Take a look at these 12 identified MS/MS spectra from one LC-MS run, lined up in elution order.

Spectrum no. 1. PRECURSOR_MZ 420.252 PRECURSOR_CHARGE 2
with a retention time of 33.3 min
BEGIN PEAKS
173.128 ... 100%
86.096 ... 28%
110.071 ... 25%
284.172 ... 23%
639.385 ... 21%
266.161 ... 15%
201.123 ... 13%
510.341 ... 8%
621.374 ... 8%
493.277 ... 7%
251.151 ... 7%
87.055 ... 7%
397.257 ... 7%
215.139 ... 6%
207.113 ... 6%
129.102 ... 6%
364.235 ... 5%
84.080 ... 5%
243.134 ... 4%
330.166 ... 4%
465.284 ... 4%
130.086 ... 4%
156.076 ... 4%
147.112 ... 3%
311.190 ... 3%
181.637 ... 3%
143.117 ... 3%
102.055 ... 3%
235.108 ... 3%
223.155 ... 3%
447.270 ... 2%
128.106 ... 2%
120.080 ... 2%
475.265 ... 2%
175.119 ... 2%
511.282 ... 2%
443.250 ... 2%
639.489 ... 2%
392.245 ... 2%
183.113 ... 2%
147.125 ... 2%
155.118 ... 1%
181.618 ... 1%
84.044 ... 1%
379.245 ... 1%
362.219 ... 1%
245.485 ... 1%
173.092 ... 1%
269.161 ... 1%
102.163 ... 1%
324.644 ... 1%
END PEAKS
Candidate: SLELLHK
Match confidence: 95%
Fragment assignments:
* 147.112 = y1
* 284.172 = y2
* 397.257 = y3
* 510.341 = y4
* 639.385 = y5
* 201.123 = b2
* 330.166 = b3
* 443.250 = b4
* 129.102 = y1-H2O
* 130.086 = y1-NH3
* 266.161 = y2-H2O
* 379.245 = y3-H2O
* 621.374 = y5-H2O
* 311.190 = y5-H2O++
* 183.113 = b2-H2O
* 173.128 = a2
* 215.139 = internal LE-CO
* 223.155 = internal LH-CO
* 243.134 = internal LE
* 251.151 = internal LH
* 364.235 = internal LLH
* 493.277 = internal ELLH
* 84.044 = imm E-H2O
* 84.080 = imm K-NH3
* 86.096 = imm L/I
* 102.055 = imm E
* 110.071 = imm H

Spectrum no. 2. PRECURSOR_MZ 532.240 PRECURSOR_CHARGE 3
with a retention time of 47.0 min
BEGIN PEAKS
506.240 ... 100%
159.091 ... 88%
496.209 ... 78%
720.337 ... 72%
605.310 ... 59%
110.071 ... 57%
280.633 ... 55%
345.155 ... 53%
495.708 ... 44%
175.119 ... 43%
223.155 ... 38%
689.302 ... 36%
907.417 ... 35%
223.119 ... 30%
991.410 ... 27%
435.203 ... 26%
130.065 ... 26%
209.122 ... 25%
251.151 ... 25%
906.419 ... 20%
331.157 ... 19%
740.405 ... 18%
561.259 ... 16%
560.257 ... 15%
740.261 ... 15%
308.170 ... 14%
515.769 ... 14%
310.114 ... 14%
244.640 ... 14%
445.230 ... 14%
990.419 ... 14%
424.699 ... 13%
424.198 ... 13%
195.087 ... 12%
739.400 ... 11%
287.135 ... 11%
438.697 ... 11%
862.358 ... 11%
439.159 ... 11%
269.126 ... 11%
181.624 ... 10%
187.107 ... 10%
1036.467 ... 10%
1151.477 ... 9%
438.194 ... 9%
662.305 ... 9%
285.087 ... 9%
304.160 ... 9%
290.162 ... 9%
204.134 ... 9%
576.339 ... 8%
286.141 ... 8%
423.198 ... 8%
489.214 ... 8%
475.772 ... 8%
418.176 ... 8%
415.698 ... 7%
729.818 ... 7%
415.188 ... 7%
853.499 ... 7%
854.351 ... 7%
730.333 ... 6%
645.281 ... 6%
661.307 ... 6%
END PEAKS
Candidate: HIGHDEWDVAMER
Match confidence: 99%
Fragment assignments:
* 175.119 = y1
* 304.160 = y2
* 435.203 = y3
* 506.240 = y4
* 605.310 = y5
* 720.337 = y6
* 906.419 = y7
* 251.151 = b2
* 308.170 = b3
* 445.230 = b4
* 223.119 = b4++
* 560.257 = b5
* 280.633 = b5++
* 689.302 = b6
* 345.155 = b6++
* 438.194 = b7++
* 990.419 = b8
* 495.708 = b8++
* 287.135 = y2-NH3
* 418.176 = y3-NH3
* 489.214 = y4-NH3
* 290.162 = b3-H2O
* 223.155 = a2
* 661.307 = a6
* 195.087 = internal GH
* 286.141 = internal DVA
* 310.114 = internal GHD
* 423.198 = internal IGHD
* 439.159 = internal GHDE
* 110.071 = imm H
* 159.091 = imm W

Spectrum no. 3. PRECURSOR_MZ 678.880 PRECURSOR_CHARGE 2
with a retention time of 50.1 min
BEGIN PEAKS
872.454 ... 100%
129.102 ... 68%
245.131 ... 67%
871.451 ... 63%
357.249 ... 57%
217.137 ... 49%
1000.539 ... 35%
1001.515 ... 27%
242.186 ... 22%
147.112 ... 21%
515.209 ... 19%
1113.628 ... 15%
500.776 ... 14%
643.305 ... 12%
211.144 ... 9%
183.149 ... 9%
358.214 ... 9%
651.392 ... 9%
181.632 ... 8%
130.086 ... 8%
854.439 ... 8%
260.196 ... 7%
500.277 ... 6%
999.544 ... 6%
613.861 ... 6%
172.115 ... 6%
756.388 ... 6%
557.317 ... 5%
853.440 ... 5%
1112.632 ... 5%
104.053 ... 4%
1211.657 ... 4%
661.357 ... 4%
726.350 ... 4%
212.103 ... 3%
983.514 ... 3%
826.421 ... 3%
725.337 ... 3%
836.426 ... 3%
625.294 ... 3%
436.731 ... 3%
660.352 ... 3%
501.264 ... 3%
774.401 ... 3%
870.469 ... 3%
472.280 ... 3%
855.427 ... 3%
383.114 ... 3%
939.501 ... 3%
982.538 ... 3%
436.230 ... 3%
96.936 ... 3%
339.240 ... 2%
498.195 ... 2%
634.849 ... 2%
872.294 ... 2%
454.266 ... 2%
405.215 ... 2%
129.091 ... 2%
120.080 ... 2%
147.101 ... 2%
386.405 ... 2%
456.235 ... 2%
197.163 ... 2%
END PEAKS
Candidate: MLIKPNSTDPLK
Match confidence: 99%
Fragment assignments:
* 147.112 = y1
* 260.196 = y2
* 357.249 = y3
* 472.280 = y4
* 660.352 = y6
* 774.401 = y7
* 871.451 = y8
* 436.230 = y8++
* 999.544 = y9
* 500.277 = y9++
* 1112.632 = y10
* 245.131 = b2
* 358.214 = b3
* 129.102 = y1-H2O
* 130.086 = y1-NH3
* 242.186 = y2-H2O
* 339.240 = y3-H2O
* 454.266 = y4-H2O
* 756.388 = y7-H2O
* 853.440 = y8-H2O
* 217.137 = a2
* 183.149 = internal PL-CO
* 211.144 = internal PL
* 212.103 = internal PN
* 515.209 = internal PNSTD
* 104.053 = imm M

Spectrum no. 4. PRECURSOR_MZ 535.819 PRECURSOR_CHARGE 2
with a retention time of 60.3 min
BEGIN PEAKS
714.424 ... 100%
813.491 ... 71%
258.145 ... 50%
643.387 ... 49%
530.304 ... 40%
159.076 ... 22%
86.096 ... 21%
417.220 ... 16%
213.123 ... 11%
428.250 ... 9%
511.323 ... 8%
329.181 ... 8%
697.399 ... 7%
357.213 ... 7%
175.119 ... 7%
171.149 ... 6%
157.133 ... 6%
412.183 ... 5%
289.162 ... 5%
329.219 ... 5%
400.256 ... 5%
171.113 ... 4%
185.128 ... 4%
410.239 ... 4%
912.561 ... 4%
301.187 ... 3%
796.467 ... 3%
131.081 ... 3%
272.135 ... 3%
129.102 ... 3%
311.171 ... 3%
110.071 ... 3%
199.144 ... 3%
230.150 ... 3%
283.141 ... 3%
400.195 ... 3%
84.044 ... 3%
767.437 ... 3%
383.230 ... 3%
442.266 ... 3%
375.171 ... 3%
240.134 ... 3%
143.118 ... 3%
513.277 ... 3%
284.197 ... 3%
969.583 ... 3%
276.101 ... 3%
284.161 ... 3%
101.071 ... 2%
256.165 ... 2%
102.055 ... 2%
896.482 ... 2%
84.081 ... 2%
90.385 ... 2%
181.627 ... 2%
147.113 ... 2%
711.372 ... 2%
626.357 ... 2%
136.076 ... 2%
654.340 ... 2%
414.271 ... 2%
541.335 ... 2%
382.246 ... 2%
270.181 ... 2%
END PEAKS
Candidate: TGVVAILQNR
Match confidence: 99%
Fragment assignments:
* 175.119 = y1
* 289.162 = y2
* 417.220 = y3
* 530.304 = y4
* 643.387 = y5
* 714.424 = y6
* 813.491 = y7
* 912.561 = y8
* 969.583 = y9
* 159.076 = b2
* 258.145 = b3
* 357.213 = b4
* 428.250 = b5
* 541.335 = b6
* 272.135 = y2-NH3
* 400.195 = y3-NH3
* 513.277 = y4-NH3
* 626.357 = y5-NH3
* 697.399 = y6-NH3
* 796.467 = y7-NH3
* 240.134 = b3-H2O
* 410.239 = b5-H2O
* 131.081 = a2
* 230.150 = a3
* 329.219 = a4
* 400.256 = a5
* 143.118 = internal VA-CO
* 157.133 = internal AI-CO
* 171.113 = internal VA
* 171.149 = internal VV-CO
* 185.128 = internal AI
* 199.144 = internal VV
* 256.165 = internal GVV
* 270.181 = internal VVA
* 284.197 = internal VAI
* 84.044 = imm Q-NH3
* 86.096 = imm L/I
* 101.071 = imm Q

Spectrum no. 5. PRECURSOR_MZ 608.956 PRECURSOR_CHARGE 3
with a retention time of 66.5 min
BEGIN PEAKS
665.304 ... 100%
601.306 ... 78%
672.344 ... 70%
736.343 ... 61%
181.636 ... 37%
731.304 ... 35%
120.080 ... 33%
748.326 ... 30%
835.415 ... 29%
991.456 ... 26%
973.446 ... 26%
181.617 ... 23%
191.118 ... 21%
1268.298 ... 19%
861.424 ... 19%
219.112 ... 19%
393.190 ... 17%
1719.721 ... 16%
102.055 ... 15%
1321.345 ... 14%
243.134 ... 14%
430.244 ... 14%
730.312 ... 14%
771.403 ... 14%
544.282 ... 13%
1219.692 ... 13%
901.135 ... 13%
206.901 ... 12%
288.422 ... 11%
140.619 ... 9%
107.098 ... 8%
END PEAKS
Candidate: FANAGDTALEVAGNTAM[Oxidation]R
Match confidence: 90%
Fragment assignments:
* 393.190 = y3
* 665.304 = y6
* 736.343 = y7
* 835.415 = y8
* 219.112 = b2
* 748.326 = b8
* 861.424 = b9
* 430.244 = y4-CH4SO
* 544.282 = y5-CH4SO
* 601.306 = y6-CH4SO
* 672.344 = y7-CH4SO
* 730.312 = b8-H2O
* 731.304 = b8-NH3
* 973.446 = b10-NH3
* 191.118 = a2
* 243.134 = internal LE
* 102.055 = imm E
* 120.080 = imm F

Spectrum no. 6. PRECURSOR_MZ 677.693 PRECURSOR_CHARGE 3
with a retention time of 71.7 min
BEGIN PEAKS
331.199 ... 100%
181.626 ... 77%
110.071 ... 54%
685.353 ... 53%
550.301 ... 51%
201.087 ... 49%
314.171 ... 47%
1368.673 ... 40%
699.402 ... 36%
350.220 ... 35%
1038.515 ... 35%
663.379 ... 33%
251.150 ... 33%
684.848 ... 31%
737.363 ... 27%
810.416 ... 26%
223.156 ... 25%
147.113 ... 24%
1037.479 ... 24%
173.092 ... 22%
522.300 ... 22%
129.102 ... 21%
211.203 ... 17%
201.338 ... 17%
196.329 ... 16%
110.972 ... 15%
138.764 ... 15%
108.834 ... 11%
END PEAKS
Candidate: AELVHLPSSFNHSAPLPSK
Match confidence: 90%
Fragment assignments:
* 147.113 = y1
* 331.199 = y3
* 699.402 = y7
* 684.848 = y13++
* 201.087 = b2
* 314.171 = b3
* 550.301 = b5
* 663.379 = b6
* 129.102 = y1-H2O
* 737.363 = b14-NH3++
* 173.092 = a2
* 522.300 = a5
* 223.156 = internal HL-CO
* 251.150 = internal HL
* 350.220 = internal LVH
* 110.071 = imm H

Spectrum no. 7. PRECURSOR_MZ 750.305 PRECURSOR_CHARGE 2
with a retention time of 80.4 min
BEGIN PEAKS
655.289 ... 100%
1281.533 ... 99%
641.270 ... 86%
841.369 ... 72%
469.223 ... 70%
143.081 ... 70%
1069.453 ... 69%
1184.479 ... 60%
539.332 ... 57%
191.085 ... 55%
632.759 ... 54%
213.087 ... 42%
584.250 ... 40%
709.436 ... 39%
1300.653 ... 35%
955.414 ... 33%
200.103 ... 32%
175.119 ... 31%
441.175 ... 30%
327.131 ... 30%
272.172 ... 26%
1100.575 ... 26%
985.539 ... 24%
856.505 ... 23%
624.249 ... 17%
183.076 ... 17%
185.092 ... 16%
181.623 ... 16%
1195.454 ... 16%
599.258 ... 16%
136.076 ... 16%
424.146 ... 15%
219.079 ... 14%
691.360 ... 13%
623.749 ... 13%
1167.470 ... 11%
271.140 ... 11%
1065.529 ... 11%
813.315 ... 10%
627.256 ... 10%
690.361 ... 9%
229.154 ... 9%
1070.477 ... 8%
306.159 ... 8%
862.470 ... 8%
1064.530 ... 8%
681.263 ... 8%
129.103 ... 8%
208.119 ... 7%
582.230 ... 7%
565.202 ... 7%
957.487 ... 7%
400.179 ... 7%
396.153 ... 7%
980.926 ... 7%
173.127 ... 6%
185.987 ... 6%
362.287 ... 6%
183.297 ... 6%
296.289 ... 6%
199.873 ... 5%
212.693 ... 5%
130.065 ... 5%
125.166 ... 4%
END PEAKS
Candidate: SMPDNNWADYMR
Match confidence: 99%
Fragment assignments:
* 175.119 = y1
* 306.159 = y2
* 469.223 = y3
* 584.250 = y4
* 655.289 = y5
* 841.369 = y6
* 955.414 = y7
* 1069.453 = y8
* 1184.479 = y9
* 1281.533 = y10
* 641.270 = y10++
* 219.079 = b2
* 632.759 = y10-NH3++
* 191.085 = a2
* 185.092 = internal PD-CO
* 213.087 = internal PD
* 327.131 = internal PDN
* 441.175 = internal PDNN
* 627.256 = internal PDNNW
* 136.076 = imm Y

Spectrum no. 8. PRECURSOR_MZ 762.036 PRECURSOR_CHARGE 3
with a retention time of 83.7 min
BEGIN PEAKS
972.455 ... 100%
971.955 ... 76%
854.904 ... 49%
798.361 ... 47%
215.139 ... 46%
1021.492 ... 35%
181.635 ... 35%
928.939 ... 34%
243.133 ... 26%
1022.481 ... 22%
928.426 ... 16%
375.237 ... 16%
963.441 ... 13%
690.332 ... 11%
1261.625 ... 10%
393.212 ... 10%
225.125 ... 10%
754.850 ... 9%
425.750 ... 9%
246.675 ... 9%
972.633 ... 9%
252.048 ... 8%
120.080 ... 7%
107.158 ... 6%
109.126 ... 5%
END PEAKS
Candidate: ELVSFISESSDREESVDISR
Match confidence: 90%
Fragment assignments:
* 375.237 = y3
* 690.332 = y12++
* 754.850 = y13++
* 798.361 = y14++
* 854.904 = y15++
* 928.426 = y16++
* 971.955 = y17++
* 1021.492 = y18++
* 243.133 = b2
* 963.441 = y17-NH3++
* 225.125 = b2-H2O
* 215.139 = a2
* 120.080 = imm F
* 972.455 = y17++ M+1

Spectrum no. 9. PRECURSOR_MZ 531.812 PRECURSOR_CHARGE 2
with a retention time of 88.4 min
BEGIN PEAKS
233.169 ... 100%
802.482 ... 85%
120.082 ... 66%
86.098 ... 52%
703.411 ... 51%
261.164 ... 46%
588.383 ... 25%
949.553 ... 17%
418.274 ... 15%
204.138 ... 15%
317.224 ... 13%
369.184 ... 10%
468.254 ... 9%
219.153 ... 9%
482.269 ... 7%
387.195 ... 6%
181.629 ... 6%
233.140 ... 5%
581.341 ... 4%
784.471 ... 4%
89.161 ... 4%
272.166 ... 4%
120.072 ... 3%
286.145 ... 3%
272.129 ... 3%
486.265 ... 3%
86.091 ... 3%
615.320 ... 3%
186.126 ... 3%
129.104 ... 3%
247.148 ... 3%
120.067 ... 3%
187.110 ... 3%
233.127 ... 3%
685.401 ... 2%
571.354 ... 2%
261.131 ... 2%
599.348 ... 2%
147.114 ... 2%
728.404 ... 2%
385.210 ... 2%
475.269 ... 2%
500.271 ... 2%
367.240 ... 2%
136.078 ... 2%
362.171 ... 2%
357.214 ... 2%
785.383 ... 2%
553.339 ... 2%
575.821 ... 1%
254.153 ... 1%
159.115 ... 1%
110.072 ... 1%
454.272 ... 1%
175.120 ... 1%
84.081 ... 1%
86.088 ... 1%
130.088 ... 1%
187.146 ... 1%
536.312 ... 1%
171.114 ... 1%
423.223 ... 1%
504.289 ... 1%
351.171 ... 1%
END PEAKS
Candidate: LFVDGLTIGK
Match confidence: 99%
Fragment assignments:
* 147.114 = y1
* 204.138 = y2
* 317.224 = y3
* 418.274 = y4
* 588.383 = y6
* 703.411 = y7
* 802.482 = y8
* 949.553 = y9
* 261.164 = b2
* 129.104 = y1-H2O
* 130.088 = y1-NH3
* 186.126 = y2-H2O
* 187.110 = y2-NH3
* 571.354 = y6-NH3
* 685.401 = y7-H2O
* 784.471 = y8-H2O
* 728.404 = b7-H2O
* 233.169 = a2
* 171.114 = internal GL
* 219.153 = internal FV-CO
* 247.148 = internal FV
* 254.153 = internal GLT-H2O
* 272.129 = internal VDG
* 272.166 = internal GLT
* 286.145 = internal DGL
* 387.195 = internal DGLT
* 84.081 = imm K-NH3
* 86.098 = imm L/I
* 120.082 = imm F

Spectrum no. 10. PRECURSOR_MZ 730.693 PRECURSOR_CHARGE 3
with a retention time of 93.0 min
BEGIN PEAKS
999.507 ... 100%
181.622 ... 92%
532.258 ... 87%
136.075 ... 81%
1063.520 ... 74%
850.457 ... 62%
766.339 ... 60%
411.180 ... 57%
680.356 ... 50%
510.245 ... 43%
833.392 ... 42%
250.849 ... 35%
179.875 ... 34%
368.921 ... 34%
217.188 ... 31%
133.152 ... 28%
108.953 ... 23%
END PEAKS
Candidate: SWHVLGLGYNPSISM[Oxidation]DEIR
Match confidence: 90%
Fragment assignments:
* 766.339 = y6
* 1063.520 = y9
* 532.258 = y9++
* 411.180 = b3
* 510.245 = b4
* 680.356 = b6
* 850.457 = b8
* 999.507 = y9-CH4SO
* 136.075 = imm Y

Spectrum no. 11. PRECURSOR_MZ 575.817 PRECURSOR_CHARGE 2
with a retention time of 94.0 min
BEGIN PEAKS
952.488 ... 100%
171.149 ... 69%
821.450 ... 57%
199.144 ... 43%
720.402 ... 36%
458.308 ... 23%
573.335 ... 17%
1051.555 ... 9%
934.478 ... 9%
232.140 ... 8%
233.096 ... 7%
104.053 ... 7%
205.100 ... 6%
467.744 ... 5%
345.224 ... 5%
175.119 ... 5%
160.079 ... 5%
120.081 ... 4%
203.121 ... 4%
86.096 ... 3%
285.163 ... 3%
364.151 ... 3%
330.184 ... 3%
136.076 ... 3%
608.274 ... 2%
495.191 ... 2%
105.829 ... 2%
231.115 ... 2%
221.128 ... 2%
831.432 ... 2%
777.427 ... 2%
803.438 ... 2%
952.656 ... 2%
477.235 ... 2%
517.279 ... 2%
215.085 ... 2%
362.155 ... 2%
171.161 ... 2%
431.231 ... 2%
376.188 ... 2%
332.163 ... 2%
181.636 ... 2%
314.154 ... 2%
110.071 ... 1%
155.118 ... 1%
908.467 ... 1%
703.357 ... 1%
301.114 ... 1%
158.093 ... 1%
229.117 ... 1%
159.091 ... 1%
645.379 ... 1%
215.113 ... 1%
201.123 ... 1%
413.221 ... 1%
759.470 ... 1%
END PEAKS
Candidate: VVMTFDLIGR
Match confidence: 99%
Fragment assignments:
* 175.119 = y1
* 232.140 = y2
* 345.224 = y3
* 458.308 = y4
* 573.335 = y5
* 720.402 = y6
* 821.450 = y7
* 952.488 = y8
* 1051.555 = y9
* 199.144 = b2
* 330.184 = b3
* 431.231 = b4
* 158.093 = y1-NH3
* 215.113 = y2-NH3
* 803.438 = y7-H2O
* 934.478 = y8-H2O
* 467.744 = y8-H2O++
* 517.279 = y9-H2O++
* 413.221 = b4-H2O
* 171.149 = a2
* 201.123 = internal DL-CO
* 203.121 = internal VM-CO
* 205.100 = internal MT-CO
* 215.085 = internal MT-H2O
* 229.117 = internal DL
* 231.115 = internal VM
* 233.096 = internal MT
* 314.154 = internal VMT-H2O
* 332.163 = internal VMT
* 364.151 = internal TFD
* 376.188 = internal FDL
* 477.235 = internal TFDL
* 495.191 = internal MTFD
* 86.096 = imm L/I
* 104.053 = imm M
* 120.081 = imm F

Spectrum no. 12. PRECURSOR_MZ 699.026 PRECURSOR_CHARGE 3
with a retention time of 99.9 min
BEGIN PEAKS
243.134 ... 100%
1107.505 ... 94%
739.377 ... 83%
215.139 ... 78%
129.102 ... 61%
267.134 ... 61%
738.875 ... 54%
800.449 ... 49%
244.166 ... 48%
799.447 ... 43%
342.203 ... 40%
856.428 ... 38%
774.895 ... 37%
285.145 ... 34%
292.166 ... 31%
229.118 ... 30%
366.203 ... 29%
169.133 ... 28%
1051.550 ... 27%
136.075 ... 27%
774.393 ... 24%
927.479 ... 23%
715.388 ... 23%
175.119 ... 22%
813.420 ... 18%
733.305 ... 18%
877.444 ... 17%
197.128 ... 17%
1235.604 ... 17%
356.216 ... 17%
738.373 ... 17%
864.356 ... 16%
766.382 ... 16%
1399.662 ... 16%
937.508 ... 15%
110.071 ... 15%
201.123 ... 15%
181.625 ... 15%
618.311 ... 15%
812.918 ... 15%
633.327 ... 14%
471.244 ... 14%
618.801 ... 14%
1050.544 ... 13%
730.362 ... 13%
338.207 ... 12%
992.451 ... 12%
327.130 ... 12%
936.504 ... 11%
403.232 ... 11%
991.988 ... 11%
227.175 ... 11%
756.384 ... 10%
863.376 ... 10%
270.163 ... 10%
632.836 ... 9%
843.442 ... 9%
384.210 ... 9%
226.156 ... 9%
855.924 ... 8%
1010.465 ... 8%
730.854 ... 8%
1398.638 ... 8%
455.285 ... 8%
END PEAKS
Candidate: LEVELLYKPFTEEEMPK
Match confidence: 99%
Fragment assignments:
* 244.166 = y2
* 863.376 = y7
* 1010.465 = y8
* 1107.505 = y9
* 1235.604 = y10
* 618.311 = y10++
* 1398.638 = y11
* 756.384 = y12++
* 812.918 = y13++
* 877.444 = y14++
* 243.134 = b2
* 342.203 = b3
* 471.244 = b4
* 129.102 = y1-H2O
* 226.156 = y2-H2O
* 992.451 = y8-H2O
* 215.139 = a2
* 338.207 = internal ELL-H2O
* 356.216 = internal ELL
* 455.285 = internal VELL
* 733.305 = internal PFTEEE
* 136.075 = imm Y
* 813.420 = y13++ M+1

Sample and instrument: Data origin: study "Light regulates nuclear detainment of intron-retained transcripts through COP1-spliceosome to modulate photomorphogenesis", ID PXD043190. organism=Arabidopsis thaliana. Protein cleavage by trypsin. The peptide ions were fragmented by HCD; the mass spectrometer was Orbitrap Fusion.